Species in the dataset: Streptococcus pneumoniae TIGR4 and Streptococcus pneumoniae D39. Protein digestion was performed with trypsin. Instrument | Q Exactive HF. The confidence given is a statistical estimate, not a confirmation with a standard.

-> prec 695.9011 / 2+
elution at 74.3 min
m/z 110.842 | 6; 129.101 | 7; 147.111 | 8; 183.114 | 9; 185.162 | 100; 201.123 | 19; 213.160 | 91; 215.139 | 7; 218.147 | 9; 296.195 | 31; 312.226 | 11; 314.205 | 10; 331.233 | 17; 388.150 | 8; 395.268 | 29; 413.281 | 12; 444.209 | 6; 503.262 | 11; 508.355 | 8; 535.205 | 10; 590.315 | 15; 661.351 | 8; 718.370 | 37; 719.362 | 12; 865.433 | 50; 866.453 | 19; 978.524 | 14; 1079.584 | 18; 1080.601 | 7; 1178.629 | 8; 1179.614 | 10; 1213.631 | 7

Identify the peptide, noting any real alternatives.
VIVTIFGASGDLAK (confidence 0.99)

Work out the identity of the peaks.
y1: 147.111
y2: 218.147
y3: 331.233
y6: 590.315
y7: 661.351
y8: 718.370
y9: 865.433
y10: 978.524
y11: 1079.584
y12: 1178.629
b2: 213.160
b3: 312.226
b4: 413.281
y1-H2O: 129.101
y2-NH3: 201.123
y3-NH3: 314.205
b4-H2O: 395.268
b5-H2O: 508.355
a2: 185.162
TI internal: 215.139

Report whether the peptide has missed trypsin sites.
None present.